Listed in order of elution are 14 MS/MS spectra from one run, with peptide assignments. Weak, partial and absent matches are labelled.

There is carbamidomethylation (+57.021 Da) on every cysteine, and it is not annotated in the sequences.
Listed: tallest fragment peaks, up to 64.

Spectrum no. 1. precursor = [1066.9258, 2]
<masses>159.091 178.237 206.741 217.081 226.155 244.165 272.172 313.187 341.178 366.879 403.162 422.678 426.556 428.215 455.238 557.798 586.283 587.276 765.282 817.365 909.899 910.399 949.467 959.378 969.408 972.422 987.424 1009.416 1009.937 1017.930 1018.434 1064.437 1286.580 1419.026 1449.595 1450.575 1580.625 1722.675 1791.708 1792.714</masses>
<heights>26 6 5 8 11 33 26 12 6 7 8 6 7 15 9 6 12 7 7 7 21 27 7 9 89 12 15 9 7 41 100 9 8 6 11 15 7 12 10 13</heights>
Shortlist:
1) TDWSSGDASRPSSDSADS[+79.9663]PK [0.90]
Modifications: phosphorylation on S18; Calculated mass: 2131.8332 Da; Precursor error: +1.8 ppm; Share of listed intensity explained: 43%; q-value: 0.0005; Precursor neutral mass: 2131.837 Da
Explained peaks: {"1017.930": "precursor-H3PO4^2+", "244.165": "y2", "910.399": "y18-H3PO4^2+ isotope", "159.091": "imm W", "909.899": "y18-H3PO4^2+", "428.215": "y4-H3PO4", "1792.714": "b18-H3PO4 isotope", "313.187": "y3-H3PO4", "1722.675": "b17", "586.283": "y6-H3PO4", "972.422": "y10-H3PO4", "1449.595": "b14", "226.155": "y2-H2O", "1791.708": "b18-H3PO4", "1286.580": "y13-H3PO4", "217.081": "b2", "403.162": "b3"}

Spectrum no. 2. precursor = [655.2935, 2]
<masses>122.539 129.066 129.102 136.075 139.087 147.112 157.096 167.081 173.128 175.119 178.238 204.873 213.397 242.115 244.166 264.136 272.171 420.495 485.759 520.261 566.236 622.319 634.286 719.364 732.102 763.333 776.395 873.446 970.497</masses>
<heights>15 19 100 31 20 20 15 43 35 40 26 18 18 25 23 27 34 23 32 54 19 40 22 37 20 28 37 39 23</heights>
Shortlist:
1) TAS[+79.9663]PPGPPQYSK [0.95]
Modifications: phosphorylation on S3; Calculated mass: 1308.5751 Da; Precursor error: -2.0 ppm; Share of listed intensity explained: 50%; Precursor neutral mass: 1308.572 Da
Explained peaks: {"129.102": "y1-H2O", "520.261": "y10-H3PO4^2+", "622.319": "y5", "873.446": "y8", "719.364": "y6", "776.395": "y7", "485.759": "y9^2+", "136.075": "imm Y", "242.115": "b3-H3PO4", "970.497": "y9", "147.112": "y1"}

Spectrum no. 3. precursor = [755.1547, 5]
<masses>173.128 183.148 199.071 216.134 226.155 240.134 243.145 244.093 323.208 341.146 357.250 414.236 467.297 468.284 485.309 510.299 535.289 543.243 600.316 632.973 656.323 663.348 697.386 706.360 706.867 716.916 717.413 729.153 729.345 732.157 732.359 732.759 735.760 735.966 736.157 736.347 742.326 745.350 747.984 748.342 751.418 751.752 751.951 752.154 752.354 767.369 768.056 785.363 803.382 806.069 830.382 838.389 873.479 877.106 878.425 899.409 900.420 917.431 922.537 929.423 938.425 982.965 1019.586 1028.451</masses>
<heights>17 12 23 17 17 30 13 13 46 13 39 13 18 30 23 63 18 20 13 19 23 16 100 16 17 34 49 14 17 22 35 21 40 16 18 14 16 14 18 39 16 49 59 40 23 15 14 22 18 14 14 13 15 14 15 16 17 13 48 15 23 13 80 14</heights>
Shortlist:
1) ESEKSLENETLNKEEDCHS[+79.9663]PTSKPPKPDQPLK [0.75]
2) ESEKSLENET[+79.9663]LNKEEDCHSPTSKPPKPDQPLK [0.10]
Localization is not certain.
Precursor neutral mass: 3770.737 Da
Explained peaks (top candidate): {"697.386": "y6", "1019.586": "y9", "510.299": "y9^2+", "751.951": "precursor-NH3^5+ isotope", "717.413": "y13^2+ isotope", "751.752": "precursor-NH3^5+", "922.537": "y8", "323.208": "internal KPP", "752.154": "precursor-NH3^5+ 2nd isotope", "357.250": "y3", "716.916": "y13^2+", "468.284": "y4-NH3", "199.071": "b2-H2O", "485.309": "y4", "656.323": "b6-H2O", "938.425": "b16^2+", "752.354": "precursor-NH3^5+ 3rd isotope", "785.363": "b7-H2O", "543.243": "b5-H2O", "632.973": "y16^3+", "467.297": "y4-H2O", "535.289": "internal PPKPD", "803.382": "b7", "900.420": "b8-H2O isotope", "216.134": "internal KS", "226.155": "internal KP", "729.345": "y31^5+", "751.418": "y14-H3PO4^2+", "663.348": "internal PPKPDQ", "899.409": "b8-H2O", "929.423": "b16-H2O^2+", "1028.451": "b9-H2O", "243.145": "internal NK", "917.431": "b8", "244.093": "internal EN", "341.146": "internal PDQ", "414.236": "internal PTSK"}

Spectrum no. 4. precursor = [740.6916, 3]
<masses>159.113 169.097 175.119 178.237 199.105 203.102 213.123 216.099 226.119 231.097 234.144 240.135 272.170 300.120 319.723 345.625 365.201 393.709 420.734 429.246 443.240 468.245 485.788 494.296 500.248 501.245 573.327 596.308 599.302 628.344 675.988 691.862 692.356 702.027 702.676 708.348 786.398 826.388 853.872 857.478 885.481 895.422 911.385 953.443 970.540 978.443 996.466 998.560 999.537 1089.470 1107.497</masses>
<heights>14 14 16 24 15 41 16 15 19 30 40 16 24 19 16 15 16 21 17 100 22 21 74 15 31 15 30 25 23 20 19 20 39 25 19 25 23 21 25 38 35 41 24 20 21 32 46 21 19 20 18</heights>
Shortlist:
1) LRDDKTGVIQTS[+79.9663]TEQSFSK [0.80]
2) LRDDKTGVIQTST[+79.9663]EQSFSK [0.10]
3) LRDDKTGVIQT[+79.9663]STEQSFSK [0.10]
Localization is not certain.
Precursor neutral mass: 2219.053 Da
Explained peaks (top candidate): {"996.466": "y9-H3PO4", "895.422": "y8-H3PO4", "234.144": "y2", "857.478": "a8", "885.481": "b8", "500.248": "b4", "596.308": "y5", "786.398": "b7", "443.240": "b8^2+", "826.388": "y7", "468.245": "y4", "998.560": "b9", "393.709": "b7^2+", "628.344": "b5", "365.201": "b6^2+"}

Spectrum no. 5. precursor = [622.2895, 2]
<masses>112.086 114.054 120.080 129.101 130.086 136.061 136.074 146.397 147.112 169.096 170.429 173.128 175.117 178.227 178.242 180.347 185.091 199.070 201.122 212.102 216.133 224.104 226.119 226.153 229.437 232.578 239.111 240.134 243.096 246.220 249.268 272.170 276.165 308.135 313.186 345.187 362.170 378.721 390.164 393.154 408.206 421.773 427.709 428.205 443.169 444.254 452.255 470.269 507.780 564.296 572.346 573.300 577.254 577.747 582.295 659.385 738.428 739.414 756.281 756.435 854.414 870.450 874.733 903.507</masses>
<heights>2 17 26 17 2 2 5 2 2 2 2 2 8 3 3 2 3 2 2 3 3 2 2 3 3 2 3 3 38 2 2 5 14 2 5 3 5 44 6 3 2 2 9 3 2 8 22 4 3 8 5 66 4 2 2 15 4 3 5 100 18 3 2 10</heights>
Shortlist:
1) [+42.0106]-AEFPSKVS[+79.9663]TR [0.98]
Modifications: acetylation on the N-terminus and phosphorylation on S8; Calculated mass: 1242.5646 Da; Precursor error: -0.1 ppm; Share of listed intensity explained: 76%; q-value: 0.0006; Precursor neutral mass: 1242.564 Da
Explained peaks: {"756.435": "y7-H3PO4", "573.300": "precursor-H3PO4^2+", "378.721": "y7-H3PO4^2+", "243.096": "b2", "120.080": "imm F", "452.255": "y8-H3PO4^2+", "854.414": "y7", "114.054": "b1", "659.385": "y6-H3PO4", "276.165": "y2", "903.507": "y8-H3PO4", "427.709": "y7^2+", "444.254": "y4-H3PO4", "175.117": "y1", "390.164": "b3", "362.170": "a3", "572.346": "y5-H3PO4", "313.186": "internal PSK", "216.133": "internal SK", "345.187": "y3-H3PO4", "185.091": "internal PS", "443.169": "y3", "112.086": "imm R-NH3"}

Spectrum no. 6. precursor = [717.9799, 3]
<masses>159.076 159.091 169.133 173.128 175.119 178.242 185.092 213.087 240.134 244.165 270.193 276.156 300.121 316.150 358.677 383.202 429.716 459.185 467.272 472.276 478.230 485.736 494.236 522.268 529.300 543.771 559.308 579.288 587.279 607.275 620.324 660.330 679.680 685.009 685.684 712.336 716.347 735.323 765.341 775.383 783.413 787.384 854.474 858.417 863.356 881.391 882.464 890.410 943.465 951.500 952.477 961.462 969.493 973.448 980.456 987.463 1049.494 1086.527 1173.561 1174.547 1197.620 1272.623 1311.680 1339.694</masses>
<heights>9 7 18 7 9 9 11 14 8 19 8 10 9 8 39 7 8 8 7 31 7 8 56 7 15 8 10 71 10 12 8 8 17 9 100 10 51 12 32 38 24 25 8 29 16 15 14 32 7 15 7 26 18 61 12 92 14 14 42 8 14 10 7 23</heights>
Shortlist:
1) S[+79.9663]LGSEEINPVHTDNFQER [0.35]
2) SLGSEEINPVHT[+79.9663]DNFQER [0.20]
Localization is not certain.
Precursor neutral mass: 2150.918 Da
Explained peaks (top candidate): {"579.288": "y4", "175.119": "y1", "240.134": "b3-H3PO4"}

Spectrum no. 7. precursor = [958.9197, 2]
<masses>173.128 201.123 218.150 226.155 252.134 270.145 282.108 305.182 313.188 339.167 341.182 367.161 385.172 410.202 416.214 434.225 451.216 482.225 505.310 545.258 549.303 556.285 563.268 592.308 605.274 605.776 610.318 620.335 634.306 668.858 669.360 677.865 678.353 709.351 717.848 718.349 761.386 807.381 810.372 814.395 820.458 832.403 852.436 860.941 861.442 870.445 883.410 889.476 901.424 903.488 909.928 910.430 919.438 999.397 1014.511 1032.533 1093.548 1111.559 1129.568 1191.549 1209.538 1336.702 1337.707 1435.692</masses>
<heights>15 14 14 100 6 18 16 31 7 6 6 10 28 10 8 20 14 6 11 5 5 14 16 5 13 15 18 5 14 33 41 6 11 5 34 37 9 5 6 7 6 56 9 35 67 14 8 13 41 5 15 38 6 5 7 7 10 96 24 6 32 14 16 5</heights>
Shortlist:
1) SLS[+79.9663]DPKPLS[+79.9663]PTAEESAK [0.95]
2) S[+79.9663]LSDPKPLS[+79.9663]PTAEESAK [0.05]
Localization is not certain.
Modifications: phosphorylation on S3 and phosphorylation on S9; Calculated mass: 1915.8217 Da; Precursor error: +1.6 ppm; Share of listed intensity explained: 64%; Precursor neutral mass: 1915.825 Da
Explained peaks (top candidate): {"226.155": "internal PK", "1111.559": "y11-H3PO4", "832.403": "y8", "669.360": "y13-H3PO4^2+ isotope", "718.349": "y13^2+ isotope", "717.848": "y13^2+", "668.858": "y13-H3PO4^2+", "1209.538": "y11", "305.182": "y3", "385.172": "b4-H3PO4", "434.225": "y4", "270.145": "b3-H3PO4", "610.318": "b6-H3PO4", "1337.707": "y13-H3PO4 isotope", "563.268": "y5", "909.928": "precursor-H3PO4^2+", "605.776": "y11^2+ isotope", "173.128": "a2", "556.285": "y11-H3PO4^2+", "634.306": "y6", "1336.702": "y13-H3PO4", "201.123": "b2", "218.150": "y2", "605.274": "y11^2+", "416.214": "y4-H2O", "814.395": "y8-H2O", "1014.511": "y10-H3PO4", "482.225": "b5-H3PO4", "341.182": "internal DPK", "820.458": "b8-H3PO4", "620.335": "y12-H3PO4^2+", "999.397": "y9", "545.258": "y5-H2O"}

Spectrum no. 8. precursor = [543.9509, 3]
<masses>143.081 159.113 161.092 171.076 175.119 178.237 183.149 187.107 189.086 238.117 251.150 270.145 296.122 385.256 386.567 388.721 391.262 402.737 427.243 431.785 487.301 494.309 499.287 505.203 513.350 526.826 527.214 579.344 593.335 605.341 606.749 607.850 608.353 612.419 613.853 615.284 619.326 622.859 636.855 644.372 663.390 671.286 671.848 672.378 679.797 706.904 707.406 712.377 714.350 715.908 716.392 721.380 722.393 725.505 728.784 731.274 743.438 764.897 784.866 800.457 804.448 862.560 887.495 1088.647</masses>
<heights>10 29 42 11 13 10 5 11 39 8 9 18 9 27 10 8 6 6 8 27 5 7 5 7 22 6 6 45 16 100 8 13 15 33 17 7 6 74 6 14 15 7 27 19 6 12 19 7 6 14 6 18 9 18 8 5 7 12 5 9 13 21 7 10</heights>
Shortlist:
1) TSVSS[+79.9663]PEHLVKPLR [0.99]
Modifications: phosphorylation on S5; Calculated mass: 1628.8287 Da; Precursor error: +1.3 ppm; Share of listed intensity explained: 54%; Precursor neutral mass: 1628.831 Da
Explained peaks: {"622.859": "y11-H3PO4^2+", "579.344": "y10-H3PO4^2+", "161.092": "a2", "189.086": "b2", "612.419": "y5", "159.113": "internal SV-CO", "431.785": "y7^2+", "385.256": "y3", "671.848": "y11^2+", "513.350": "y4", "862.560": "y7", "270.145": "b3-H2O", "725.505": "y6", "721.380": "y12^2+", "715.908": "y13-H3PO4^2+", "175.119": "y1", "764.897": "y13^2+", "187.107": "internal SV", "171.076": "b2-H2O", "1088.647": "y9", "251.150": "internal HL", "712.377": "y12-H2O^2+", "619.326": "y10-H2O^2+", "487.301": "y8-H2O^2+"}

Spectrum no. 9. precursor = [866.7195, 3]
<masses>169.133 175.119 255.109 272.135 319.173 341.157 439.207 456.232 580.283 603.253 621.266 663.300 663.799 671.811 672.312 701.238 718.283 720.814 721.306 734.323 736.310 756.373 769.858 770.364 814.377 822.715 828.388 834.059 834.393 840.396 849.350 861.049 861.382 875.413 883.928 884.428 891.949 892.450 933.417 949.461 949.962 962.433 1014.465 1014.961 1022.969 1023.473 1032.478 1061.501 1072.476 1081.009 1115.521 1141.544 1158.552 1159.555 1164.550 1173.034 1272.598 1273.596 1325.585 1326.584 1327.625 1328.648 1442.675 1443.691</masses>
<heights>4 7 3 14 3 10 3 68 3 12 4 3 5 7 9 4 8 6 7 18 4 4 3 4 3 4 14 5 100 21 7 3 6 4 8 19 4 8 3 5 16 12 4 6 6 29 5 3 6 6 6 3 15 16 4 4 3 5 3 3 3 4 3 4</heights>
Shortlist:
1) RDS[+79.9663]FDDRGPSLNPVLDYDHGSR [0.99]
Modifications: phosphorylation on S3; Calculated mass: 2597.1296 Da; Precursor error: +2.7 ppm; Share of listed intensity explained: 44%; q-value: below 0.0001; Precursor neutral mass: 2597.137 Da
Explained peaks: {"456.232": "y4", "734.323": "y6", "1159.555": "y10 isotope", "1158.552": "y10", "272.135": "b2", "603.253": "b5-H3PO4", "962.433": "y8", "341.157": "b3-H3PO4", "672.312": "b12-H3PO4^2+ isotope", "892.450": "y16^2+ isotope", "883.928": "b16-H3PO4^2+", "718.283": "b6-H3PO4", "849.350": "y7", "175.119": "y1", "671.811": "b12-H3PO4^2+", "861.382": "precursor-NH3^3+ isotope", "1022.969": "b18-H3PO4^2+", "834.059": "precursor-H3PO4^3+", "949.461": "y17^2+", "891.949": "y16^2+", "439.207": "y4-NH3", "319.173": "y3", "1272.598": "y11", "861.049": "precursor-NH3^3+", "1061.501": "y9", "255.109": "b2-NH3"}

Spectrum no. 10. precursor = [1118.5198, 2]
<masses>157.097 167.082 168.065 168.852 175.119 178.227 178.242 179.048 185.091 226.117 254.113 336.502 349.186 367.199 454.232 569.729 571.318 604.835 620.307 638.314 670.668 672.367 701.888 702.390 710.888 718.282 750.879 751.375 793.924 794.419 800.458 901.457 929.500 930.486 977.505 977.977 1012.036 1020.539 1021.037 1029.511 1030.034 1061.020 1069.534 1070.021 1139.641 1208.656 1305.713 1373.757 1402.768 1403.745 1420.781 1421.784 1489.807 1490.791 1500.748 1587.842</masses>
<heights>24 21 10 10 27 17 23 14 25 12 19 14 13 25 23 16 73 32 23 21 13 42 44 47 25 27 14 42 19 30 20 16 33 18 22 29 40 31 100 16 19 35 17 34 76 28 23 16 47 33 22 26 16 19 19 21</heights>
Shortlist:
1) SPSLS[+79.9663]PSPPS[+79.9663]PIEKTPLGER [0.50]
2) SPS[+79.9663]LSPSPPS[+79.9663]PIEKTPLGER [0.35]
3) SPSLSPS[+79.9663]PPS[+79.9663]PIEKTPLGER [0.05]
Localization is not certain.
Precursor neutral mass: 2235.025 Da
Explained peaks (top candidate): {"1139.641": "y10", "571.318": "y5", "702.390": "y13-H3PO4^2+ isotope", "1402.768": "y13-H3PO4", "701.888": "y13-H3PO4^2+", "672.367": "y6", "929.500": "y8", "604.835": "y11-H3PO4^2+", "794.419": "y15-H3PO4^2+ isotope", "1208.656": "y11-H3PO4", "718.282": "b7-H2O", "175.119": "y1", "367.199": "b4-H2O", "185.091": "b2", "157.097": "a2", "1305.713": "y12-H3PO4", "454.232": "b5-H3PO4", "638.314": "b7-H3PO4", "167.082": "b2-H2O", "800.458": "y7", "254.113": "b3-H2O", "793.924": "y15-H3PO4^2+", "1500.748": "y13", "1069.534": "precursor-H3PO4^2+", "1489.807": "y14-H3PO4", "750.879": "y13^2+"}

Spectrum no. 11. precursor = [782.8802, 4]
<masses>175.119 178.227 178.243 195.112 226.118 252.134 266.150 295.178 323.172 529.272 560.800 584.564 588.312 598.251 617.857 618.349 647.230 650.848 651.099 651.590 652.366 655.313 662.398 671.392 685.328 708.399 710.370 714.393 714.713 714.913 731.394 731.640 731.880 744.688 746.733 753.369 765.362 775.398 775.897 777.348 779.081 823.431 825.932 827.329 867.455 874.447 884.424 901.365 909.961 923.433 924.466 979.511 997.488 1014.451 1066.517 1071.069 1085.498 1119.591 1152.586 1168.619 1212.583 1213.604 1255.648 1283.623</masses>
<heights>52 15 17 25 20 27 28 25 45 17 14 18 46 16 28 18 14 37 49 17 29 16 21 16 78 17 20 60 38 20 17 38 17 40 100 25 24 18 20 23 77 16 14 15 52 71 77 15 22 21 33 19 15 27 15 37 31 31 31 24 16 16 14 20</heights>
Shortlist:
1) RLSPWEDLSQAPTMDS[+79.9663]PLEKNPRPAGR [0.90]
Modifications: phosphorylation on S16; Calculated mass: 3127.4910 Da; Precursor error: +0.2 ppm; Share of listed intensity explained: 24%; Precursor neutral mass: 3127.492 Da
Explained peaks: {"884.424": "b7", "874.447": "y16-H3PO4^2+", "175.119": "y1", "652.366": "y12-H3PO4^2+", "617.857": "y11^2+", "909.961": "y17-H3PO4^2+", "923.433": "y16^2+", "1283.623": "b11", "226.118": "internal PAG", "775.897": "y14-H3PO4^2+ isotope", "979.511": "b8-H2O", "775.398": "y14-H3PO4^2+", "1212.583": "b10", "1066.517": "y19^2+", "825.932": "y15-H3PO4^2+", "1255.648": "a11"}

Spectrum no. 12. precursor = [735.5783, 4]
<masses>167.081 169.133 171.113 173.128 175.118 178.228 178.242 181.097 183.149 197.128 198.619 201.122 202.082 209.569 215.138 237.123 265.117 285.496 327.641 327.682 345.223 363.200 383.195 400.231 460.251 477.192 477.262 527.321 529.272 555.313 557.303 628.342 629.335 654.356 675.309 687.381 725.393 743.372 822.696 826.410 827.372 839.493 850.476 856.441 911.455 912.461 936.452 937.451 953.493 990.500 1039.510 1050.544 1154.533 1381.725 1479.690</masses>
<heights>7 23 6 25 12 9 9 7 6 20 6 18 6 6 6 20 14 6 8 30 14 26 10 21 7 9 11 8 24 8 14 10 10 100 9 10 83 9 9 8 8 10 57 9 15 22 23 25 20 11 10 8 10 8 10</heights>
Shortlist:
1) TYET[+79.9663]PPPS[+79.9663]PGLDPTFSNQPVPPDAVR [0.80]
Precursor neutral mass: 2938.284 Da
Explained peaks: {"654.356": "y6", "850.476": "y8", "327.682": "y6^2+", "237.123": "a2", "265.117": "b2", "557.303": "y5", "345.223": "y3", "175.118": "y1", "675.309": "internal PTFSNQ", "477.192": "b4-H3PO4", "460.251": "y4"}

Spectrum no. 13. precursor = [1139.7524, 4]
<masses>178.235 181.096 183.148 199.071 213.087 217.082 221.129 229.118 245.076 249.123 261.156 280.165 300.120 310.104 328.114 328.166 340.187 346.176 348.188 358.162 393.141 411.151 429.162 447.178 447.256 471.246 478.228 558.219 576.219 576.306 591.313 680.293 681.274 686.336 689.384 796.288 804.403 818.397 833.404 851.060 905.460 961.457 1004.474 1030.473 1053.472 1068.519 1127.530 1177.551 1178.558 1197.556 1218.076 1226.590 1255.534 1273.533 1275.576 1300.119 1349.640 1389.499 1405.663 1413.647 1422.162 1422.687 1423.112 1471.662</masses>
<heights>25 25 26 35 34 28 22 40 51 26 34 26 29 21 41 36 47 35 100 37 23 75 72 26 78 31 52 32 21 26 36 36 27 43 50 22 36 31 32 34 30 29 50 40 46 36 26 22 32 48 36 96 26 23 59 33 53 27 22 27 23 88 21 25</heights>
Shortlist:
1) ESETFSDSS[+79.9663]PIEIIDEFPTFVSAKDDS[+79.9663]PKEYTDLEVSNK [0.75]
2) ESETFSDS[+79.9663]SPIEIIDEFPTFVSAKDDS[+79.9663]PKEYTDLEVSNK [0.10]
3) ESETFSDSS[+79.9663]PIEIIDEFPTFVS[+79.9663]AKDDSPKEYTDLEVSNK [0.10]
Localization is not certain.
Precursor neutral mass: 4554.980 Da
Explained peaks (top candidate): {"348.188": "y3", "1226.590": "y22-H3PO4^2+", "1422.687": "y12", "447.256": "y4", "429.162": "b4-H2O", "1275.576": "y22^2+", "245.076": "internal DE", "1004.474": "y18-H3PO4^2+", "689.384": "y6", "1197.556": "y10", "340.187": "internal PIE", "1053.472": "y18^2+", "328.114": "b3-H2O", "229.118": "internal ID", "358.162": "internal IDE", "1068.519": "y9", "1218.076": "y21-H2O^2+", "328.166": "internal FPT-H2O", "804.403": "y7", "199.071": "b2-H2O", "346.176": "internal FPT", "261.156": "y2", "1300.119": "y23-H3PO4^2+", "471.246": "internal EIID", "905.460": "y8", "217.082": "b2", "681.274": "b6", "1413.647": "y24^2+", "1389.499": "b12", "447.178": "b4", "576.306": "y5", "1127.530": "y20-H3PO4^2+", "249.123": "internal TF", "1422.162": "y25-H3PO4^2+", "1405.663": "y12-NH3", "221.129": "internal TF-CO", "796.288": "b7", "576.219": "b5-H2O"}

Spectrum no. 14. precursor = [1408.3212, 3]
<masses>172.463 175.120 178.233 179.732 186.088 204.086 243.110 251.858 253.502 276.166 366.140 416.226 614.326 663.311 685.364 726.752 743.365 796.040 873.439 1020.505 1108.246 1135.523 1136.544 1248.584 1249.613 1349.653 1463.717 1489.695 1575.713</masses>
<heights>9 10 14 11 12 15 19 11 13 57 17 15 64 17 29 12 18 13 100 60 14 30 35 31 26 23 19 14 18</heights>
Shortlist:
1) NAGFTSALLES[+79.9663]PQRGSESSELEFLENTLDFPLSQGDTR [0.45]
2) NAGFTSALLESPQRGSES[+79.9663]SELEFLENTLDFPLSQGDTR [0.10]
3) NAGFTSALLESPQRGSESS[+79.9663]ELEFLENTLDFPLSQGDTR [0.10]
4) NAGFTSALLESPQRGS[+79.9663]ESSELEFLENTLDFPLSQGDTR [0.10]
Localization is not certain.
Precursor neutral mass: 4221.942 Da
Explained peaks (top candidate): {"873.439": "y8", "1020.505": "y9", "276.166": "y2", "1135.523": "y10", "1349.653": "y12", "1463.717": "y13", "243.110": "b3", "1575.713": "y14-NH3", "663.311": "y6", "186.088": "b2", "175.120": "y1"}

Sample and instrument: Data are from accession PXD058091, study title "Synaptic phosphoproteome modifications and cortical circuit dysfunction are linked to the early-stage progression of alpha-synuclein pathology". Organism of origin: Mus musculus. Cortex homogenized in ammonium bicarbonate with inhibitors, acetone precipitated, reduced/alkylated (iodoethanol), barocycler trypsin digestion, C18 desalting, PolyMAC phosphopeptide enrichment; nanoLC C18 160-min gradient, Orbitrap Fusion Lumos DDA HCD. Sample details: strain: C57; material: sensorimotor cortex homogenate; treatment: alpha-synuclein preformed fibrils; time: 3 months post-injection; extract: phosphopeptide enrichment (PolyMAC). The protease used was trypsin. Mass spectrometer: Orbitrap Fusion Lumos. Fragmentation method: HCD.